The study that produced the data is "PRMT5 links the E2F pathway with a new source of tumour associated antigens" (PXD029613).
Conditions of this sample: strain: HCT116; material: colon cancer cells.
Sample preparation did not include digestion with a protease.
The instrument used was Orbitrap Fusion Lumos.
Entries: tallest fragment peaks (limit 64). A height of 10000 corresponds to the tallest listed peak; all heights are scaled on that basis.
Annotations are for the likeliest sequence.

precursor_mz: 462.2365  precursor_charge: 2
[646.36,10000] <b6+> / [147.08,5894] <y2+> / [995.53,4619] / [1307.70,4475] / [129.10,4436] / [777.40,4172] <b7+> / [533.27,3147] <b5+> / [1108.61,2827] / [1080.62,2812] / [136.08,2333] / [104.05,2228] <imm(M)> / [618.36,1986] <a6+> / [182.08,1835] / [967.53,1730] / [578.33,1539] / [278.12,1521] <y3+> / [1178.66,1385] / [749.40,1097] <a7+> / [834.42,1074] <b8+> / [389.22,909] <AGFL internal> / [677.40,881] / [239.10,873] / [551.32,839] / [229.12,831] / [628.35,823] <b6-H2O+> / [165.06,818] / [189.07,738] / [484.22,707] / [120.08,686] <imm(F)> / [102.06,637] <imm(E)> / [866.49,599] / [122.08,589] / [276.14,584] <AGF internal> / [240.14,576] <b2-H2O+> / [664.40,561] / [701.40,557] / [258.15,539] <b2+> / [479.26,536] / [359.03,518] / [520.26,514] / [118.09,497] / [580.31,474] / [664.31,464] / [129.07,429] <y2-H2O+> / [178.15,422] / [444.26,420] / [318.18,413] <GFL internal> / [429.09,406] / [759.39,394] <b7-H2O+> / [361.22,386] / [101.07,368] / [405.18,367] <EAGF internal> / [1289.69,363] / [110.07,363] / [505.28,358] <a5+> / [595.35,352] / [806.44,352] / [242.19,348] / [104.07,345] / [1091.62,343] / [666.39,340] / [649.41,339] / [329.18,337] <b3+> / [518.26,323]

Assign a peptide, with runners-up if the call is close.
KEAGFLMGA, near certain, 99%

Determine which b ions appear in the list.
b2, b3, b5, b6, b7 and b8.

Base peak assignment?
That's b6+ at m/z 646.36, in other words the first 6 residues (KEAGFL), charge 1+.

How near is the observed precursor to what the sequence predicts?
Calculated m/z: 462.2364; error: +0.2 ppm.